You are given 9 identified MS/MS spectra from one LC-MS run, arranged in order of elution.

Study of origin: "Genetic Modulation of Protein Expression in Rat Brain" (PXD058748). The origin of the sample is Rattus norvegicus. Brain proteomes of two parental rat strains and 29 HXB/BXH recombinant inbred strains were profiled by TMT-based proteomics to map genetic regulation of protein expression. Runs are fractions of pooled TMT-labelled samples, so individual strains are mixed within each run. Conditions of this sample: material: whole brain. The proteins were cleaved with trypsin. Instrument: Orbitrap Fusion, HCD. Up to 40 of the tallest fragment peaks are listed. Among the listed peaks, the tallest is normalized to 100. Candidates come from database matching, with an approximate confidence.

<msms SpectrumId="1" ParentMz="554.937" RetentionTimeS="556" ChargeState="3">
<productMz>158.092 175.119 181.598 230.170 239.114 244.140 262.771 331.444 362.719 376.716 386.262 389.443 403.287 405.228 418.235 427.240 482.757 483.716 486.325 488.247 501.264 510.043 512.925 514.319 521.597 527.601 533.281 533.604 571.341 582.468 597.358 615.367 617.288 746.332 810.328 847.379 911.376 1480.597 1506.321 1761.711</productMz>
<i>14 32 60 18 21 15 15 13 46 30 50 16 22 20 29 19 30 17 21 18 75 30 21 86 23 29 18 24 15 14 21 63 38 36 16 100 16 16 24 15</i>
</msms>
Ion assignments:
- y1, 175.119
- y6, 810.328
- y7, 911.376
- b2, 386.262
- b3, 514.319
- b4, 615.367
- b5^2, 376.716
- b6^2, 427.240
- y1-NH3, 158.092
- y4-CH4SO, 488.247
- y5-CH4SO, 617.288
- y6-CH4SO, 746.332
- y7-CH4SO, 847.379
- b4-H2O, 597.358
- b6-H2O^2, 418.235
- b7-H2O^2, 482.757
- a3, 486.325
- parent-CH4SO^3, 533.604
- whole tag, 230.170
Sequence: [TMT6plex]-GVQTHTEEEM[Oxidation]TR
Reliability: 99%
PTMs: a TMT 6/10/11-plex tag on the N-terminus and oxidation on M10 | Intensity explained: 56% | Observed mass: 1661.789 Da

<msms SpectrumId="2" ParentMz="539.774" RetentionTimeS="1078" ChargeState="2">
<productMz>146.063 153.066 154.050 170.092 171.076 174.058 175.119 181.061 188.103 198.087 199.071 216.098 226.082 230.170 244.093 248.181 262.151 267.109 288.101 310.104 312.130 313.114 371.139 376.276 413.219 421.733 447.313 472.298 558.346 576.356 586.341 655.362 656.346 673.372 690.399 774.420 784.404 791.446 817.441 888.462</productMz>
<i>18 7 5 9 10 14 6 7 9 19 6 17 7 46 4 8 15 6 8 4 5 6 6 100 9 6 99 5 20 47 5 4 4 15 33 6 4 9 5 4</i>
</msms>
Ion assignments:
- y1, 376.276
- y2, 447.313
- y3, 576.356
- y4, 690.399
- y5, 791.446
- b1, 174.058
- b2, 288.101
- y3-H2O, 558.346
- y4-NH3, 673.372
- y5-NH3, 774.420
- y6-NH3, 888.462
- b3-H2O, 371.139
- a1, 146.063
- internal NT-CO, 188.103
- internal NT-H2O, 198.087
- internal NT, 216.098
- internal NE-H2O, 226.082
- internal NE, 244.093
- whole tag, 230.170
Sequence: [Acetyl]-MNTNEAK[TMT6plex]
Reliability: 99%
PTMs: acetylation on the N-terminus and a TMT 6/10/11-plex tag on K7 | Intensity explained: 78% | Observed mass: 1077.533 Da

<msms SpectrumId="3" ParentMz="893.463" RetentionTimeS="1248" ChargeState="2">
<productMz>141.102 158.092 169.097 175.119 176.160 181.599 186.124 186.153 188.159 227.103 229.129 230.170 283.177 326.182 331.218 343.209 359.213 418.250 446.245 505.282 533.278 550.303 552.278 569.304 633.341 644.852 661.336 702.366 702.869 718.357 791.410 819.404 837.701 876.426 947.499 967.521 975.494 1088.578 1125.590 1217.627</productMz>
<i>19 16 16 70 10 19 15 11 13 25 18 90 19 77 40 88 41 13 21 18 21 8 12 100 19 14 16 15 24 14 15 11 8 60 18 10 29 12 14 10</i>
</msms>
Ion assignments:
- y1, 175.119
- y3, 343.209
- y5, 569.304
- y9, 967.521
- y11, 1125.590
- b1, 359.213
- b2, 446.245
- b3, 533.278
- b4, 661.336
- b5, 718.357
- b6, 819.404
- b7, 876.426
- b8, 975.494
- b9, 1088.578
- b10, 1217.627
- y1-NH3, 158.092
- y2-NH3, 229.129
- y3-NH3, 326.182
- y5-NH3, 552.278
- a1, 331.218
- a2, 418.250
- a3, 505.282
- a4, 633.341
- a6, 791.410
- a8, 947.499
- internal PA-CO, 141.102
- internal PA, 169.097
- internal EP, 227.103
- whole tag, 230.170
Sequence: [TMT6plex]-ESSQGTGVLEPEPAR
Reliability: 99%
PTMs: a TMT 6/10/11-plex tag on the N-terminus | Intensity explained: 85% | Observed mass: 1784.911 Da

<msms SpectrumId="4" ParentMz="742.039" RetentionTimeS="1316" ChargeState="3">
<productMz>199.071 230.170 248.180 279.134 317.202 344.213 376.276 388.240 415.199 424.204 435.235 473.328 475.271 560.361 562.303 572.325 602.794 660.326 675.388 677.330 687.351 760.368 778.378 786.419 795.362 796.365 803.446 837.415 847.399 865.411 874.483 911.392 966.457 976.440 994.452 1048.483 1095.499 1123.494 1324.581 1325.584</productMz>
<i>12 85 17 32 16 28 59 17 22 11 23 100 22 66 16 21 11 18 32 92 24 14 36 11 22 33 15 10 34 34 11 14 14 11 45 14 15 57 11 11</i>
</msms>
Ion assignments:
- y1, 376.276
- y2, 473.328
- y3, 560.361
- y4, 675.388
- y5, 803.446
- y6, 874.483
- b1, 317.202
- b2, 388.240
- b3, 475.271
- b4, 562.303
- b5, 677.330
- b6, 778.378
- b7, 865.411
- b8, 994.452
- b9, 1123.494
- y5-NH3, 786.419
- b6-H2O, 760.368
- b7-H2O, 847.399
- b8-H2O, 976.440
- a7, 837.415
- a8, 966.457
- a9, 1095.499
- whole tag, 230.170
Sequence: [TMT6plex]-SASSDTSEELNAQDSPK[TMT6plex]
Reliability: 99%
PTMs: a TMT 6/10/11-plex tag on the N-terminus and a TMT 6/10/11-plex tag on K17 | Intensity explained: 71% | Observed mass: 2223.095 Da

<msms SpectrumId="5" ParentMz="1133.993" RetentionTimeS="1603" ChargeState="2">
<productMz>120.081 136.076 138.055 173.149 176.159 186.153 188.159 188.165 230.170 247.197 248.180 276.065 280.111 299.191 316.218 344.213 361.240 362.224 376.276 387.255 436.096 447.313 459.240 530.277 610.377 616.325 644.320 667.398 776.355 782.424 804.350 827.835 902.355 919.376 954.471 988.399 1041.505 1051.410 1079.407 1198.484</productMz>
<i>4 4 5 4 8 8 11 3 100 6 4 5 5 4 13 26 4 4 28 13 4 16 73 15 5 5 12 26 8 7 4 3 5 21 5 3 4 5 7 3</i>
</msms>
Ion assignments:
- y1, 376.276
- y2, 447.313
- y3, 610.377
- y4, 667.398
- y5, 782.424
- y7, 954.471
- y8, 1041.505
- b1, 344.213
- b2, 459.240
- b3, 530.277
- b4, 644.320
- b5, 804.350
- b6, 919.376
- b7, 1079.407
- b6-NH3, 902.355
- a1, 316.218
- a4, 616.325
- a5, 776.355
- a7, 1051.410
- internal C[Carbamidomethyl]D, 276.065
- internal C[Carbamidomethyl]DC[Carbamidomethyl], 436.096
- immonium F, 120.081
- immonium Y, 136.076
- whole tag, 230.170
Sequence: [TMT6plex]-NDANC[Carbamidomethyl]DC[Carbamidomethyl]FSGDDGYAK[TMT6plex]
Reliability: 99%
PTMs: a TMT 6/10/11-plex tag on the N-terminus, carbamidomethylation on C5, carbamidomethylation on C7 and a TMT 6/10/11-plex tag on K16 | Intensity explained: 82% | Observed mass: 2265.971 Da

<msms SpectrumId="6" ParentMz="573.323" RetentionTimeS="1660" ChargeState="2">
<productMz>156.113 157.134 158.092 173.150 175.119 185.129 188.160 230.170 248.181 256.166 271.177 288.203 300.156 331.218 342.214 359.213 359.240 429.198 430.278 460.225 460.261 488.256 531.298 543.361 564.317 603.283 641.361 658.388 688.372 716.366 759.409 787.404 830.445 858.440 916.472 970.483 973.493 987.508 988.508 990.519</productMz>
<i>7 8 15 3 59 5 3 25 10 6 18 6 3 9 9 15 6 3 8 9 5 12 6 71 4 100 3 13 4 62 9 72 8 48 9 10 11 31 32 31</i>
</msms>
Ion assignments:
- y1, 175.119
- y2, 288.203
- y3, 359.240
- y4, 430.278
- y5, 543.361
- y6, 658.388
- b1, 359.213
- b2, 488.256
- b3, 603.283
- b4, 716.366
- b5, 787.404
- b6, 858.440
- y1-NH3, 158.092
- y2-NH3, 271.177
- y3-NH3, 342.214
- y6-NH3, 641.361
- a1, 331.218
- a2, 460.261
- a4, 688.372
- a5, 759.409
- a6, 830.445
- parent-H2O^2, 564.317
- internal LA-CO, 157.134
- internal LA, 185.129
- internal LAA, 256.166
- internal DLA, 300.156
- internal EDLA, 429.198
- whole tag, 230.170
Sequence: [TMT6plex]-EEDLAALR
Reliability: 99%
PTMs: a TMT 6/10/11-plex tag on the N-terminus | Intensity explained: 79% | Observed mass: 1144.631 Da

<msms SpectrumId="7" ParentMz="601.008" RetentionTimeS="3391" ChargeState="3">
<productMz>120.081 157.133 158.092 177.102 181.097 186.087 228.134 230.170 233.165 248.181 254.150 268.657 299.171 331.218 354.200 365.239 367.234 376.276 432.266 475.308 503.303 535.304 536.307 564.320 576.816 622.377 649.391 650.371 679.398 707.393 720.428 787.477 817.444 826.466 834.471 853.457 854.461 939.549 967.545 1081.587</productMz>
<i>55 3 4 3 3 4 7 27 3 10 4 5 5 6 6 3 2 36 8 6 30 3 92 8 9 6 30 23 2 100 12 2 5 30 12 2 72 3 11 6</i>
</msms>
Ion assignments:
- y1, 376.276
- y2, 536.307
- y2^2, 268.657
- y3, 649.391
- y4, 720.428
- y5, 834.471
- b1, 331.218
- b2, 432.266
- b3, 503.303
- b4, 650.371
- b5, 707.393
- b6, 854.461
- b7, 967.545
- b8, 1081.587
- y5-NH3, 817.444
- a3, 475.308
- a4, 622.377
- a5, 679.398
- a6, 826.466
- a7, 939.549
- internal NA-CO, 158.092
- internal NA, 186.087
- internal LN, 228.134
- internal LNA, 299.171
- immonium F, 120.081
- whole tag, 230.170
Sequence: [TMT6plex]-TTAFGFLNALC[Carbamidomethyl]K[TMT6plex]
Reliability: 99%
PTMs: a TMT 6/10/11-plex tag on the N-terminus, carbamidomethylation on C11 and a TMT 6/10/11-plex tag on K12 | Intensity explained: 91% | Observed mass: 1800.002 Da

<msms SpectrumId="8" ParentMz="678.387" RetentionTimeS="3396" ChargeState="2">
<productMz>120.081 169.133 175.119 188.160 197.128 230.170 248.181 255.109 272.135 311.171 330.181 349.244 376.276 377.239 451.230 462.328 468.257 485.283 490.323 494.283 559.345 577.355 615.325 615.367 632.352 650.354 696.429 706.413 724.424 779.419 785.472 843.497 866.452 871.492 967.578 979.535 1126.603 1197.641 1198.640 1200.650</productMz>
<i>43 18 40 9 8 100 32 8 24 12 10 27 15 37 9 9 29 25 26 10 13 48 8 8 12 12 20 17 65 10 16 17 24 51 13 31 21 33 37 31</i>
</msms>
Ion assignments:
- y1, 175.119
- y4, 485.283
- y5, 632.352
- y6, 779.419
- y7, 866.452
- y8, 979.535
- b1, 377.239
- b2, 490.323
- b3, 577.355
- b4, 724.424
- b5, 871.492
- y2-NH3, 272.135
- y4-NH3, 468.257
- y5-NH3, 615.325
- b3-H2O, 559.345
- b4-H2O, 706.413
- a1, 349.244
- a2, 462.328
- a4, 696.429
- a5, 843.497
- internal PV-CO, 169.133
- internal PV, 197.128
- internal PVN, 311.171
- immonium F, 120.081
- whole tag, 230.170
Sequence: [TMT6plex]-FLSFFPVNR
Reliability: 99%
PTMs: a TMT 6/10/11-plex tag on the N-terminus | Intensity explained: 73% | Observed mass: 1354.759 Da

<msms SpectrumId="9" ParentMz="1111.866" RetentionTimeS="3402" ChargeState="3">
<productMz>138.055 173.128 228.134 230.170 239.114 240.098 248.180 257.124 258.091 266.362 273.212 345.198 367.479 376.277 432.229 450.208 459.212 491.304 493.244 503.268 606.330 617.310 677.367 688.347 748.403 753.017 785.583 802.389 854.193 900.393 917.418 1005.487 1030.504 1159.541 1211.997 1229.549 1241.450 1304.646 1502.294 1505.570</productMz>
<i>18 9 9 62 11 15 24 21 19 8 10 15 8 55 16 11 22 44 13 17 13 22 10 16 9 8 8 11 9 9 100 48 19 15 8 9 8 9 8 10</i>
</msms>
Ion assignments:
- y1, 376.277
- y2, 491.304
- y3, 606.330
- y4, 677.367
- y5, 748.403
- y7, 1005.487
- b1, 345.198
- b2, 432.229
- b3, 503.268
- b4, 617.310
- b5, 688.347
- b6, 802.389
- b7, 917.418
- b8, 1030.504
- b9, 1159.541
- b7-NH3, 900.393
- internal VQ, 228.134
- internal QQ, 257.124
- internal PC[Carbamidomethyl], 258.091
- internal DIET, 459.212
- whole tag, 230.170
Sequence: [TMT6plex]-DSANANDIETVQQLLEDGADPC[Carbamidomethyl]AADDK[TMT6plex]
Reliability: 99%
PTMs: a TMT 6/10/11-plex tag on the N-terminus, carbamidomethylation on C22 and a TMT 6/10/11-plex tag on K27 | Intensity explained: 73% | Observed mass: 3332.576 Da